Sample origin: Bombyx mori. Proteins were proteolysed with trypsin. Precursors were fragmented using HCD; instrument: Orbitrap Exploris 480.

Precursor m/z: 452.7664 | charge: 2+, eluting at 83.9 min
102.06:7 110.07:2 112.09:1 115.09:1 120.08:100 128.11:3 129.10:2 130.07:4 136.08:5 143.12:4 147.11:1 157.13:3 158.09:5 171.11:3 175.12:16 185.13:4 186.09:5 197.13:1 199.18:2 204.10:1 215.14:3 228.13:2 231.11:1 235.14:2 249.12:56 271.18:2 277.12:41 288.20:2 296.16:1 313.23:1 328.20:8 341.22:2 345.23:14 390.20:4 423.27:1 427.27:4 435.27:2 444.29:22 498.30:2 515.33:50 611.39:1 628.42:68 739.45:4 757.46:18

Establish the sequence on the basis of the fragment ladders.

Precursor at m/z 452.7664 and 2+, hence neutral mass 903.518 Da.

y ions, from the C-terminus, starting at water plus a proton (19.018):
y1 175.12: +156.10 = R
y2 288.20: +113.08 = L/I
y3 345.23: +57.03 = G
y4 444.29: +99.06 = V
y5 515.33: +71.04 = A
y6 628.42: +113.09 = L/I
y7 757.46: +129.04 = E
Whole peptide (MH+) minus the last y ion: 147.07 = F

In the b series, reading runs from the N-terminus and begins at a proton (1.007):
b2 277.12: +276.11 = a mass that would fit E + F
b3 390.20: +113.08 = L/I

Assigned peptide FEIAVGLR, theoretical mass 903.518 Da. Note that the steps do not separate L from I.

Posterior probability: 99%
Fragment ions: 175.12 = y1 +R, 288.20 = y2 +L, 345.23 = y3 +G, 444.29 = y4 +V, 515.33 = y5 +A, 628.42 = y6 +I, 757.46 = y7 +E, 277.12 = b2 +FE, 390.20 = b3 +I, 158.09 = y1-NH3, 271.18 = y2-NH3, 328.20 = y3-NH3, 427.27 = y4-NH3, 498.30 = y5-NH3, 611.39 = y6-NH3, 739.45 = y7-H2O, 249.12 = a2, 143.12 = int(AV-CO), 157.13 = int(IA-CO), 171.11 = int(AV), 185.13 = int(IA), 228.13 = int(AVG), 341.22 = int(IAVG), 102.06 = immonium E, 112.09 = immonium R-NH3, 120.08 = immonium F